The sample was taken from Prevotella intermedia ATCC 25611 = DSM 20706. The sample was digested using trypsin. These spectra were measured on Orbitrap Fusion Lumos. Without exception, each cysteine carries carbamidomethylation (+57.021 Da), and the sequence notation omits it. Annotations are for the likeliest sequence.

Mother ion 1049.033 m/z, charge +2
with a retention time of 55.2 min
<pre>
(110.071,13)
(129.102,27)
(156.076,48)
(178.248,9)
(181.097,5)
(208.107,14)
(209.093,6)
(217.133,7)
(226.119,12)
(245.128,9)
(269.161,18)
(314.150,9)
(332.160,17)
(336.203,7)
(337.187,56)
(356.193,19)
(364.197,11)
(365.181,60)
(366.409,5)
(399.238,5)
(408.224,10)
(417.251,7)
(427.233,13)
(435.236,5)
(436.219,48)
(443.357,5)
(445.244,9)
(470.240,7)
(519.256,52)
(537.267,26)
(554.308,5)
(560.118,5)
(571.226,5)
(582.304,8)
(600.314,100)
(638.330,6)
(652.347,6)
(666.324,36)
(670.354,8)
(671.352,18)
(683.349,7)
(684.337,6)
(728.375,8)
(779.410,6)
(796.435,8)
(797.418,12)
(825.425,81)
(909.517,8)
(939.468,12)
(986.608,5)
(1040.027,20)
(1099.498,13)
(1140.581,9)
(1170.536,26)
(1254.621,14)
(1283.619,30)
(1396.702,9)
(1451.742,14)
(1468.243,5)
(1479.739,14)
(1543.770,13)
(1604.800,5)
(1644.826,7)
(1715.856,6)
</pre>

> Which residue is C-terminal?
H = histidine.

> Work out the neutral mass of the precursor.
It comes to 2096.051 Da, via (m/z − 1.00728) × 2.

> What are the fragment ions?
600.314 y5, 825.425 y8, 365.181 b4-NH3, 436.219 b5-NH3, 156.076 y1, 1283.619 y12, 537.267 b6-NH3, 1170.536 y11, 1040.027 prec-H2O(2+), 356.193 y3, 269.161 y2, 671.352 y6, 332.160 int(PFS), 1479.739 b15-H2O, 208.107 b2-H2O, 1254.621 b12-H2O, 1099.498 y10, 1543.770 y14, 110.071 Imm-H, 226.119 b2, 939.468 y9, 797.418 b8-NH3, 364.197 b4-H2O, 445.244 int(PFSL), 314.150 int(PFS-H2O), 1396.702 y13, 245.128 int(PF), 1140.581 b11-H2O, 796.435 b8-H2O, 582.304 y5-H2O, 909.517 b9-H2O, 728.375 y7, 683.349 b7-H2O, 470.240 int(PGAPF), 217.133 int(PF-CO), 1644.826 y15, 1715.856 y16, 209.093 b2-NH3, 684.337 b7-NH3, 435.236 b5-H2O

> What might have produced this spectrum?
{"QPGVATFILACNPGAPFSLH": "secure, 99%"}

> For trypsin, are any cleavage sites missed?
No.